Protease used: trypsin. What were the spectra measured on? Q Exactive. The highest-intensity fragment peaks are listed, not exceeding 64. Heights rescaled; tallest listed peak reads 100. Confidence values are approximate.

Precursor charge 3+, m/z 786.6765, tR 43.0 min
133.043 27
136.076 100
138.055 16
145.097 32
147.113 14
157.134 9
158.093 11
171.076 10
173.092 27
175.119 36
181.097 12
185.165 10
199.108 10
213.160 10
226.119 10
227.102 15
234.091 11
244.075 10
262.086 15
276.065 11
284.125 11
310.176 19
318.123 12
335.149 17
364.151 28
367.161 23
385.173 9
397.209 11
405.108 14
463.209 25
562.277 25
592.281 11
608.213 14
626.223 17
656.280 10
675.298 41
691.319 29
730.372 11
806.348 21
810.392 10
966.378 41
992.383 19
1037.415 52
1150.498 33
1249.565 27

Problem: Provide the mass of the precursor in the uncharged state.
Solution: Subtract 1.00728 from the m/z and multiply the result by 3: 2357.008 Da.

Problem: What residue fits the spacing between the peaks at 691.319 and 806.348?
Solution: The step is 115.029; aspartate (D) has residue mass 115.027 and matches it.

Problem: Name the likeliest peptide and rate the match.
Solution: C[+57.0215]TYSNPEGTVVLAC[+57.0215]DEVQC[+57.0215]R
Probability correct: 99%
Next best: none close

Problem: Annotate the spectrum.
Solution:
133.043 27 a1
136.076 100 Imm-Y
138.055 16 ?
145.097 32 ?
147.113 14 ?
157.134 9 ?
158.093 11 y1-17
171.076 10 ?
173.092 27 ?
175.119 36 y1
181.097 12 ?
185.165 10 internal VL-28
199.108 10 internal PE-28
213.160 10 internal VL
226.119 10 ?
227.102 15 internal PE
234.091 11 a2
244.075 10 b2-18
262.086 15 b2
276.065 11 internal C[+57.0215]D
284.125 11 internal PEG
310.176 19 ?
318.123 12 y2-17
335.149 17 y2
364.151 28 ?
367.161 23 ?
385.173 9 internal PEGT
397.209 11 ?
405.108 14 internal C[+57.0215]DE
463.209 25 y3
562.277 25 y4
592.281 11 ?
608.213 14 b5-18
626.223 17 b5
656.280 10 ?
675.298 41 ?
691.319 29 y5
730.372 11 ?
806.348 21 y6
810.392 10 ?
966.378 41 y7
992.383 19 b9-18
1037.415 52 y8
1150.498 33 y9
1249.565 27 y10

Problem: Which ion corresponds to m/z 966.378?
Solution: The peak at m/z 966.378 is y7: the last 7 residues (CDEVQCR), charge 1+.

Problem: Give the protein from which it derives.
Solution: Carboxypeptidase N subunit 2 (CPN2, A0A9L0SFU2), residues 524 to 543.